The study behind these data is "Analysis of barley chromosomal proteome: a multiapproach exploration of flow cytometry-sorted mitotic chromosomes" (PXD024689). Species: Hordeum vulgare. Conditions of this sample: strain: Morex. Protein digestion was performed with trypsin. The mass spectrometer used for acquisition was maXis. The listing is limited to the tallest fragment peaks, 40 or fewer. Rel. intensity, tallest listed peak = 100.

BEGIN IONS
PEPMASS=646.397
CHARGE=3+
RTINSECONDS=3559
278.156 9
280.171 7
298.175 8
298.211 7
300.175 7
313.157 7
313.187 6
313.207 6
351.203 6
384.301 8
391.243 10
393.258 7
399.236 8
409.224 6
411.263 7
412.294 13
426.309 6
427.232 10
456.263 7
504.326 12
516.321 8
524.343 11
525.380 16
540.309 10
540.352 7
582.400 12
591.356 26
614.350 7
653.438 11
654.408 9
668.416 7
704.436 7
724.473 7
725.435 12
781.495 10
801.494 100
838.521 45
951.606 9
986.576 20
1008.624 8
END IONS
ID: KVAILGAAGGIGQPLSLLMK
Certainty: confident, 99%
Elemental formula: C88H157N23O23S
Calculated monoisotopic mass: 1936.1543 Da
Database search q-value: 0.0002
Source protein: Malate dehydrogenase (LOC123443983, A0A8I7B5H1)
Position in protein: 28-47
Organism: Hordeum vulgare
Observed mass: 1936.169 Da
Identified fragments: 278.156 (y2), 391.243 (y3), 504.326 (y4), 591.356 (y5), 704.436 (y6), 801.494 (y7), 986.576 (y9), 412.294 (b4), 525.380 (b5), 582.400 (b6), 653.438 (b7), 724.473 (b8), 781.495 (b9), 838.521 (b10), 951.606 (b11), 1008.624 (b12), 384.301 (a4), 313.187 (int LGAA), 411.263 (int PLSL)